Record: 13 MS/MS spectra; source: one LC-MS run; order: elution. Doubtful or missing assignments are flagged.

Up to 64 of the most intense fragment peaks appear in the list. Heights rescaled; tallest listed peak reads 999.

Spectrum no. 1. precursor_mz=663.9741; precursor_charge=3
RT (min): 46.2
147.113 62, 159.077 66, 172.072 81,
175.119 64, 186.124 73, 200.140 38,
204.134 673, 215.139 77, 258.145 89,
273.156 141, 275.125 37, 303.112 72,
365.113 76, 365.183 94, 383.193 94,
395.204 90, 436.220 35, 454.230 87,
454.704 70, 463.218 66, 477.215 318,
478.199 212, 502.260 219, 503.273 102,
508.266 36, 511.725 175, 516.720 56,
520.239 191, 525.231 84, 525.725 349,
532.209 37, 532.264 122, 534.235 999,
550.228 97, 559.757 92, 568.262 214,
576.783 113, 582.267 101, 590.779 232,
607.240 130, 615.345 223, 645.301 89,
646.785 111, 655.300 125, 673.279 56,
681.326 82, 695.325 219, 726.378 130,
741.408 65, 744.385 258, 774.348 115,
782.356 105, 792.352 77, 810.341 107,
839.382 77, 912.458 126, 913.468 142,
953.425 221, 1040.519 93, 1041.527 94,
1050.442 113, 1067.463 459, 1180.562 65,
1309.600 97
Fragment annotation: {"147.113": "y1 +K", "204.134": "y2 +G", "681.326": "y7", "159.077": "b2 +TG", "258.145": "b3 +V", "395.204": "b4 +H", "532.264": "b5 +H", "695.325": "b6 +Y", "782.356": "b7 +S", "839.382": "b8 +G", "953.425": "b9 +N", "477.215": "b9++", "1067.463": "b10 +N", "534.235": "b10++", "1180.562": "b11 +I", "590.779": "b11++", "1309.600": "b12 +E", "655.300": "b12++", "186.124": "y2-H2O", "550.228": "y6-H2O", "792.352": "y8-H2O", "1050.442": "b10-NH3", "525.231": "b10-H2O++", "525.725": "b10-NH3++", "582.267": "b11-NH3++", "646.785": "b12-NH3++", "172.072": "int GN", "275.125": "int HH", "365.113": "int GTAC(diox)"}
Ranked matches:
1. TGVHHYSGNNIELGTAC(diox)GK (strong, 85%)
2. something else (very weak, 15%)
Monoisotopic mass: 1988.9010 Da

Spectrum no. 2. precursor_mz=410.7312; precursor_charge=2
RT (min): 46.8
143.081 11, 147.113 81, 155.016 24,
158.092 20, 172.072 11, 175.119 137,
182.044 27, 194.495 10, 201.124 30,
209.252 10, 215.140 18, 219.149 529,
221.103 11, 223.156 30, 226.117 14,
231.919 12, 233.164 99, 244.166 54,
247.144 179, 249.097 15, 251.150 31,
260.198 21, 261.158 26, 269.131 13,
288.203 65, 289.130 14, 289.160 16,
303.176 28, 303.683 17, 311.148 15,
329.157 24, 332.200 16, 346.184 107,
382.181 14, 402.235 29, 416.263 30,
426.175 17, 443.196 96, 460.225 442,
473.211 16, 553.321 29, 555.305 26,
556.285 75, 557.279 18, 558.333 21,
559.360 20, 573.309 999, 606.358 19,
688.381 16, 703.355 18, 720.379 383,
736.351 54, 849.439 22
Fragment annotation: {"175.119": "y1 +R", "289.160": "y2 +N", "346.184": "y3 +G", "460.225": "y4 +N", "573.309": "y5 +L", "720.379": "y6 +F", "247.144": "b2 +VF", "158.092": "y1-NH3", "329.157": "y3-NH3", "443.196": "y4-NH3", "556.285": "y5-NH3", "703.355": "y6-NH3", "219.149": "a2", "172.072": "int NG", "233.164": "int FL-CO", "261.158": "int FL"}
Ranked matches:
1. VFLNGNR with an M+1 precursor (strong, 90%)
Monoisotopic mass: 818.4399 Da

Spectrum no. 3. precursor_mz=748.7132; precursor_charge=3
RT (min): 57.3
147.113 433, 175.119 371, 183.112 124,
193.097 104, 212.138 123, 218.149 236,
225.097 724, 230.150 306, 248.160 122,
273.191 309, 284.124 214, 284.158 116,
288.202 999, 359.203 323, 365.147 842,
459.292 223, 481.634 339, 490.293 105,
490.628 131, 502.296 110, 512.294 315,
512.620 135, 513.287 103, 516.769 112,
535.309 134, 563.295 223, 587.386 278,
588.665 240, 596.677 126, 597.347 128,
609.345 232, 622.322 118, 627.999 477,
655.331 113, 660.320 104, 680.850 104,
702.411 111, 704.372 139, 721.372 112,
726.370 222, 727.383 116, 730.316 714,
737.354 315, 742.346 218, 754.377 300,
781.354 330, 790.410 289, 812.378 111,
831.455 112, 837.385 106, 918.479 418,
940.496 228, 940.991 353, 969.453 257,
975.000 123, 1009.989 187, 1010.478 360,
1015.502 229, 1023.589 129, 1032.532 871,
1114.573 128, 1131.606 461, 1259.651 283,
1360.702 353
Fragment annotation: {"147.113": "y1 +K", "218.149": "y2 +A", "459.292": "y5 +GAL", "587.386": "y6 +K", "702.411": "y7 +D", "831.455": "y8 +E", "918.479": "y9 +S", "1032.532": "y10 +N", "516.769": "y10++", "1131.606": "y11 +V", "1259.651": "y12 +Q", "1360.702": "y13 +T", "680.850": "y13++", "754.377": "y14++ +F", "940.496": "y18++", "230.150": "b2 +KT", "365.147": "b3 +C(diox)", "284.124": "b5++ +TT", "737.354": "b7 +VA", "1015.502": "y10-NH3", "1114.573": "y11-NH3", "212.138": "b2-H2O", "940.991": "y18++ isotope"}
Ranked matches:
1. KTC(diox)TTVAFTQVNSEDKGALAK (strong, 85%)
2. something else (very weak, 15%)
Monoisotopic mass: 2243.1104 Da

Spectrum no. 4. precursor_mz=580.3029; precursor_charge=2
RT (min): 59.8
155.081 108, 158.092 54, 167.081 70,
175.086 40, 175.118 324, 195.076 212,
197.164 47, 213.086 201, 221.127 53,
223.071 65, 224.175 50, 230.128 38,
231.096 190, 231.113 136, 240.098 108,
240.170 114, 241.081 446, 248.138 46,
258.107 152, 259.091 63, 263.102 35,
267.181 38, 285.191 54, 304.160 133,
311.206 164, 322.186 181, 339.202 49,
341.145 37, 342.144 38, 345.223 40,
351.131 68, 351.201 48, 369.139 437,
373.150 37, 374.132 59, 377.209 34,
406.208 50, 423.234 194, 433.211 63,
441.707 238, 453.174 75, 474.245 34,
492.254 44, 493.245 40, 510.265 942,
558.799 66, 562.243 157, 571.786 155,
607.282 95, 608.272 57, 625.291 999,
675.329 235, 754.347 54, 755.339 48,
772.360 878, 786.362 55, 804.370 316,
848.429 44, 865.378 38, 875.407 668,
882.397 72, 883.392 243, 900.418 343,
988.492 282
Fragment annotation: {"175.118": "y1 +R", "304.160": "y2 +E", "562.243": "y4 +EE", "675.329": "y5 +L", "804.370": "y6 +E", "875.407": "y7 +A", "988.492": "y8 +I", "285.191": "b2 +(carb)-KI", "493.245": "b8++", "158.092": "y1-NH3", "786.362": "y6-H2O", "267.181": "b2-H2O", "339.202": "b3-NH3", "571.786": "precursor-NH3++"}
Ranked matches:
1. (carb)-KIAELEEER (strong, 85%)
2. something else (very weak, 15%)
Monoisotopic mass: 1158.5881 Da

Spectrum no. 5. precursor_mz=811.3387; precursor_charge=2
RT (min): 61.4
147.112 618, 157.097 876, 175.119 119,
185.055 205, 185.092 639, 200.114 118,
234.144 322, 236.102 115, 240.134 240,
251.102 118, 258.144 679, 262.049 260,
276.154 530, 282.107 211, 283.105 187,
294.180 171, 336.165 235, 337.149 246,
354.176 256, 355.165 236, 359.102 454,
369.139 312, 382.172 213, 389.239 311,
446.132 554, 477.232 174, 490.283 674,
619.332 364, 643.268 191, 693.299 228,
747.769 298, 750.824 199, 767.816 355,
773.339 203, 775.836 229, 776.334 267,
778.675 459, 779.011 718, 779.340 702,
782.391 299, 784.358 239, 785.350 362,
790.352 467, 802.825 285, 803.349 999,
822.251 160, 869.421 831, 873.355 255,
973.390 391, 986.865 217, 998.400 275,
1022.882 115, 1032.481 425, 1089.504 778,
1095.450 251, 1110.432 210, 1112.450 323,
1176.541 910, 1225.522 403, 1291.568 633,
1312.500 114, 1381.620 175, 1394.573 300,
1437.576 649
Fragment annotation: no ion series assigned
Ranked matches: unknown

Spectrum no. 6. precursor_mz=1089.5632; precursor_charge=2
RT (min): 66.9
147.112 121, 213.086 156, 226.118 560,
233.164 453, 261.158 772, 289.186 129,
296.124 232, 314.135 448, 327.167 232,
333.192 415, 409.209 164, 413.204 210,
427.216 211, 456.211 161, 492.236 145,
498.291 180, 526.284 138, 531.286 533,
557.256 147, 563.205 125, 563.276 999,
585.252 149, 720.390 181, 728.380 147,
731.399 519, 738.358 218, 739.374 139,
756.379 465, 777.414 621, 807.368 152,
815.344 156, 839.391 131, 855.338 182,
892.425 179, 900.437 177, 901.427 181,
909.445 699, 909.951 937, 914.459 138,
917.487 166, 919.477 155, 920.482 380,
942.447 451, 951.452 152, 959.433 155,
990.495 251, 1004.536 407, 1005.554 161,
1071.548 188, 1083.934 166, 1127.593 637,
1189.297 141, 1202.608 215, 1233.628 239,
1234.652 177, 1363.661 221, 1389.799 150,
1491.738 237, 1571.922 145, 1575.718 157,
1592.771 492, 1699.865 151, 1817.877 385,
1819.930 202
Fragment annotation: {"147.112": "y1 +K", "289.186": "y3 +AA", "531.286": "y5 +NQ", "731.399": "y7 +TV", "1004.536": "y10 +SSV", "1233.628": "y12 +TQ", "1491.738": "y14 +EE", "1592.771": "y15 +T", "1817.877": "y17 +PQ", "909.445": "y17++", "261.158": "b2 +IF", "900.437": "y17-H2O++", "233.164": "a2", "327.167": "int PQT", "585.252": "int PQTEE", "909.951": "y17++ isotope"}
Ranked matches:
1. IFVPQTEETQSSVTVNQAAK with an M+1 precursor (very strong, 99%)
Monoisotopic mass: 2176.1012 Da

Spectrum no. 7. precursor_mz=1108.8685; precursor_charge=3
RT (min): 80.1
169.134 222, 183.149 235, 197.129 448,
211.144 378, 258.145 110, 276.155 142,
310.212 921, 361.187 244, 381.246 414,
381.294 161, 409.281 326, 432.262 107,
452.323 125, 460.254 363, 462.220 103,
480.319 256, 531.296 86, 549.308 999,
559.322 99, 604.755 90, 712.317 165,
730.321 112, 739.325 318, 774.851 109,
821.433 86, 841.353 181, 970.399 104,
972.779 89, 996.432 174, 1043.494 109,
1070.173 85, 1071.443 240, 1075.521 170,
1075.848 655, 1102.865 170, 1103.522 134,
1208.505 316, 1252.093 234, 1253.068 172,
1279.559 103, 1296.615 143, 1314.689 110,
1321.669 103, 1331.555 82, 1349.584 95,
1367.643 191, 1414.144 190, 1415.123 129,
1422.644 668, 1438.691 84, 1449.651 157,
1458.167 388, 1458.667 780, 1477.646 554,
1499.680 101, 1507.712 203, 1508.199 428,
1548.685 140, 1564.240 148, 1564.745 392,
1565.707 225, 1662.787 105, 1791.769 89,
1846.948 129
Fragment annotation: {"276.155": "y2 +EK", "462.220": "y4 +GE", "712.317": "y6 +YS", "841.353": "y7 +E", "970.399": "y8 +E", "1071.443": "y9 +T", "1208.505": "y10 +H", "604.755": "y10++", "1279.559": "y11 +A", "1477.646": "y13 +PT", "739.325": "y13++", "1548.685": "y14 +A", "774.851": "y14++", "1791.769": "y16 +EN", "1252.093": "y22++", "1422.644": "y25++ +PED", "1458.167": "y26++ +A", "1507.712": "y27++ +V", "1564.240": "y28++ +L", "197.129": "b2 +VP", "310.212": "b3 +L", "409.281": "b4 +V", "480.319": "b5 +A", "821.433": "b8 +PED", "1846.948": "b17", "258.145": "y2-H2O", "730.321": "y13-H2O++", "1414.144": "y25-NH3++", "1449.651": "y26-NH3++", "169.134": "a2", "452.323": "a5", "1102.865": "precursor-NH3+++", "183.149": "int PL-CO", "211.144": "int PL", "1458.667": "y26++ isotope", "1564.745": "y28++ isotope"}
Ranked matches:
1. VPLVAPEDLRDDVIENAPTAHTEEYSGEEK with an M+1 precursor (strong, 90%)
Monoisotopic mass: 3322.5841 Da

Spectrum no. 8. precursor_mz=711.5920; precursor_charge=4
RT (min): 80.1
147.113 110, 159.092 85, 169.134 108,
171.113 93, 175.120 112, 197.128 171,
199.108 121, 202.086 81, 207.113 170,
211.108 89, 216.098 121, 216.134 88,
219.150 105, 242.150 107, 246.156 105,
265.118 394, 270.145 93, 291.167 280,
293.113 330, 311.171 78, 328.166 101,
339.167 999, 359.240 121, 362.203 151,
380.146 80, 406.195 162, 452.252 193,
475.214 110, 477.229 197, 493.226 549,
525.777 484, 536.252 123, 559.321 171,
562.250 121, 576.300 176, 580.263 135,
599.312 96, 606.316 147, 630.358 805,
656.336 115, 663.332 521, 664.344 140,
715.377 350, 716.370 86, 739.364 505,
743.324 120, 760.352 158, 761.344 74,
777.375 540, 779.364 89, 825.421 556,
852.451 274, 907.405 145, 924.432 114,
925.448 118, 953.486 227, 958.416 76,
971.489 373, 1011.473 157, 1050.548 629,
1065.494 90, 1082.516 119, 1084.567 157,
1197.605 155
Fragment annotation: {"147.113": "y1 +K", "291.167": "y3 +GS", "406.195": "y4 +D", "493.226": "y5 +S", "606.316": "y6 +L", "663.332": "y7 +G", "777.375": "y8 +N", "924.432": "y9 +F", "1011.473": "y10 +S", "1082.516": "y11 +A", "293.113": "b2 +YE", "380.146": "b3 +S", "580.263": "b5 +SL", "743.324": "b6 +Y", "958.416": "b8 +SQ", "216.134": "y2-H2O", "475.214": "y5-H2O", "760.352": "y8-NH3", "1065.494": "y11-NH3", "562.250": "b5-H2O", "265.118": "a2"}
Ranked matches:
1. YESSLYSQEYSKPVVASFNGLSDGSK with an M+1 precursor (very strong, 99%)
Monoisotopic mass: 2841.3345 Da

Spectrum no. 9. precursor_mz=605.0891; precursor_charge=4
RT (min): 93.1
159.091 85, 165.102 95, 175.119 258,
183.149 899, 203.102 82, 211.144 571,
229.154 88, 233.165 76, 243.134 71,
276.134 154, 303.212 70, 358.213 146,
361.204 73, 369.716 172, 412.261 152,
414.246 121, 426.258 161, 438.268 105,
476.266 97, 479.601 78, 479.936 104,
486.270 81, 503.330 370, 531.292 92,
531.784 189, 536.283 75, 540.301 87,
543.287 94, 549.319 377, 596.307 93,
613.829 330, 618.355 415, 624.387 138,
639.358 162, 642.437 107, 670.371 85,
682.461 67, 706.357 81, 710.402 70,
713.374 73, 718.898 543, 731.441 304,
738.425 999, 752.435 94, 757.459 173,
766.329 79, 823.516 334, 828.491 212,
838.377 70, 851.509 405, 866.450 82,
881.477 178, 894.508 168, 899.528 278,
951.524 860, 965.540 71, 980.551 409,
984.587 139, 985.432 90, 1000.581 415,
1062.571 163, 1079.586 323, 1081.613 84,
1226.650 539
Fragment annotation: {"175.119": "y1 +R", "738.425": "y6", "369.716": "y6++", "851.509": "y7 +L", "426.258": "y7++", "752.435": "y14++", "361.204": "y6-NH3++"}
Ranked matches:
1. LGLGSPFPSGSAVPGLQLPPQQLR with an M+1 precursor (weak, 55%)
2. something else (weak, 45%)

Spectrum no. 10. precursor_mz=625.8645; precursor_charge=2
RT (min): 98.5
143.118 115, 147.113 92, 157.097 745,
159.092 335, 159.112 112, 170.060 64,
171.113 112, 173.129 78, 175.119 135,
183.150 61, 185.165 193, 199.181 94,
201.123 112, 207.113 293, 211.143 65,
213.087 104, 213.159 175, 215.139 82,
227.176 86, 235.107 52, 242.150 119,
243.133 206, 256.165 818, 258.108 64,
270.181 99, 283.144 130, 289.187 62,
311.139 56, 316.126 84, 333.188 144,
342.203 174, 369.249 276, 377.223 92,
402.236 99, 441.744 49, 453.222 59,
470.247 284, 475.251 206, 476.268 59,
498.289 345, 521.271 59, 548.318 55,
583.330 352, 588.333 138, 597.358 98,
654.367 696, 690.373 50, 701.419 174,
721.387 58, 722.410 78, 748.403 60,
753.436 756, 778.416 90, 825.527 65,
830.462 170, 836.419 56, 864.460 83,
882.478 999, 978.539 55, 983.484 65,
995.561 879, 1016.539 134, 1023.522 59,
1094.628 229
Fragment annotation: {"175.119": "y1 +R", "333.188": "y3 +SA", "470.247": "y4 +H", "583.330": "y5 +L", "654.367": "y6 +A", "753.436": "y7 +V", "377.223": "y7++", "882.478": "y8 +E", "441.744": "y8++", "995.561": "y9 +L", "1094.628": "y10 +V", "157.097": "b1 +(carb)-I", "256.165": "b2 +V", "369.249": "b3 +L", "498.289": "b4 +E", "597.358": "b5 +V", "453.222": "y4-NH3", "864.460": "y8-H2O", "978.539": "y9-NH3", "143.118": "int VA-CO", "171.113": "int VA", "185.165": "int VL-CO", "213.159": "int VL", "215.139": "int LE-CO", "243.133": "int LE", "342.203": "int VLE"}
Ranked matches:
1. (carb)-IVLEVALHSAR (strong, 90%)
Monoisotopic mass: 1249.7143 Da

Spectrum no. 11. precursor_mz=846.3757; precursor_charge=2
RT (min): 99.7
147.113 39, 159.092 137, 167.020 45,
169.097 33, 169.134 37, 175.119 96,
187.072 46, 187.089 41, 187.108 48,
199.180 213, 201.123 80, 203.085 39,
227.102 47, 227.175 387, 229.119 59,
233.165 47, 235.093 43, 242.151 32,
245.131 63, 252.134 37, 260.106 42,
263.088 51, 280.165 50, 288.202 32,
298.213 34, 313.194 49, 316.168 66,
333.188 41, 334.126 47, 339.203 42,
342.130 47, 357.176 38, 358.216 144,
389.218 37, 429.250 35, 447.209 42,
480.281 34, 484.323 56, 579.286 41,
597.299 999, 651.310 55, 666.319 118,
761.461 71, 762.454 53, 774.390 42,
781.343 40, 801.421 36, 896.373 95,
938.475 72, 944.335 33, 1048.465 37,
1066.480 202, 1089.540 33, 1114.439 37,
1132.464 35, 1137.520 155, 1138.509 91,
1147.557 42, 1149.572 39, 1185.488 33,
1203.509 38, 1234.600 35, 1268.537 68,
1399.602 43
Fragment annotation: {"175.119": "y1 +R", "333.188": "y3 +SA", "597.299": "y5 +YT", "1132.464": "y10", "227.175": "b2 +LL", "358.216": "b3 +M", "579.286": "y5-H2O", "944.335": "y8-H2O", "1114.439": "y10-H2O", "1185.488": "y11-H2O", "199.180": "a2", "201.123": "int ID-CO", "203.085": "int MA", "229.119": "int ID", "235.093": "int MM-CO", "242.151": "int AGI", "245.131": "int LM", "260.106": "int MAG", "263.088": "int MM", "334.126": "int MMA", "357.176": "int AGID", "447.209": "int LMMA"}
Ranked matches:
1. LLMMAGIDDC(diox)YTSAR (strong, 85%)
2. something else (very weak, 15%)
Monoisotopic mass: 1690.7365 Da

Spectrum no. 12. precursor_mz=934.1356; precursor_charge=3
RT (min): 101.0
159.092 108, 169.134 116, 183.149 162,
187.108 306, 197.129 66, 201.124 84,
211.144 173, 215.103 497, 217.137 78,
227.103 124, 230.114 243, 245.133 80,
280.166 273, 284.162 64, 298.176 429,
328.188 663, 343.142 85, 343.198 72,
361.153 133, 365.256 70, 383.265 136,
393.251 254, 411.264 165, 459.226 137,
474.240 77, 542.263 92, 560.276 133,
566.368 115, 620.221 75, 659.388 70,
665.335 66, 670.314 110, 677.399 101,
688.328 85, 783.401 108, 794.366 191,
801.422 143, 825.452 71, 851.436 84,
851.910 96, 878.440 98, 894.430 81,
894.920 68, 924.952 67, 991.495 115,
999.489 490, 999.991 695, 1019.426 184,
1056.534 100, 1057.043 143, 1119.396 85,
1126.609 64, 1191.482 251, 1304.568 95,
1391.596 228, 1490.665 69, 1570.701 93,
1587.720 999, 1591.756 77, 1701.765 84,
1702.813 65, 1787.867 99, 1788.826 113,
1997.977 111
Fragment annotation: {"1057.043": "y21++", "328.188": "b3 +DIV", "459.226": "b4 +M", "560.276": "b5 +T", "688.328": "b6 +Q", "542.263": "b5-H2O", "670.314": "b6-H2O", "201.124": "a2"}
Ranked matches:
1. DIVMTQAVFSN(deam)PVTLGTSASISCRSSK (very weak, 35%)
2. DIVMTQAVFSNPVTLGTSASISCRSSK with an M+1 precursor (very weak, 25%)
3. something else (weak, 40%)

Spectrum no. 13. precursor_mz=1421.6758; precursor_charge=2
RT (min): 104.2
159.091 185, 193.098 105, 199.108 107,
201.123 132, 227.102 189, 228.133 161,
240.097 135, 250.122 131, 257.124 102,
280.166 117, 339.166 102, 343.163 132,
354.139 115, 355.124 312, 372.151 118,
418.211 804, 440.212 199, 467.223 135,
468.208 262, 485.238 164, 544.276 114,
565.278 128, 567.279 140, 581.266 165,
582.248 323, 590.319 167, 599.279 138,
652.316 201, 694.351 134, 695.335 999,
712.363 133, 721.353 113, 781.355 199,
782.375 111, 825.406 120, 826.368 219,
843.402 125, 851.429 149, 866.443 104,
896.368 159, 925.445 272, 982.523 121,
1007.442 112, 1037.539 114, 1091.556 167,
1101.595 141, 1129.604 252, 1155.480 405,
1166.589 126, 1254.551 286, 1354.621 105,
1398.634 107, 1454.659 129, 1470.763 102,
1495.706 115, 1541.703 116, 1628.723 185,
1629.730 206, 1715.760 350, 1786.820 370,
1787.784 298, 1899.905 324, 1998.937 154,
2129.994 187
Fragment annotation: {"250.122": "y2 +CK", "418.211": "y4 +PA", "565.278": "y5 +F", "652.316": "y6 +S", "781.355": "y7 +E", "896.368": "y8 +D", "1155.480": "y10 +MQ", "1254.551": "y11 +V", "1454.659": "y13 +TV", "1541.703": "y14 +S", "1628.723": "y15 +S", "1715.760": "y16 +S", "1786.820": "y17 +A", "1899.905": "y18 +L", "1998.937": "y19 +V", "2129.994": "y20 +M", "257.124": "b2 +QQ", "372.151": "b3 +D", "485.238": "b4 +L", "599.279": "b5 +N", "712.363": "b6 +I", "843.402": "b7 +M", "240.097": "b2-NH3", "354.139": "b3-H2O", "355.124": "b3-NH3", "467.223": "b4-H2O", "468.208": "b4-NH3", "581.266": "b5-H2O", "582.248": "b5-NH3", "694.351": "b6-H2O", "695.335": "b6-NH3", "826.368": "b7-NH3", "925.445": "b8-NH3", "1037.539": "b9-H2O", "201.123": "int TV", "228.133": "int LN", "343.163": "int DLN", "1629.730": "y15 isotope"}
Ranked matches:
1. QQDLNIMVLASSSTVVMQDESFPACK with an M+1 precursor (very strong, 99%)
Monoisotopic mass: 2840.3395 Da

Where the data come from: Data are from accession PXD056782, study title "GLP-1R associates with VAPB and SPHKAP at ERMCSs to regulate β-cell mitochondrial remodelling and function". Organism(s): Rattus norvegicus. Conditions of this sample: material: beta cell line (insulinoma cells); extract: anti-FLAG co-immunoprecipitate, on-bead tryptic digest. The proteins were cleaved with trypsin. The instrument in this experiment was Q Exactive; ions were fragmented by HCD.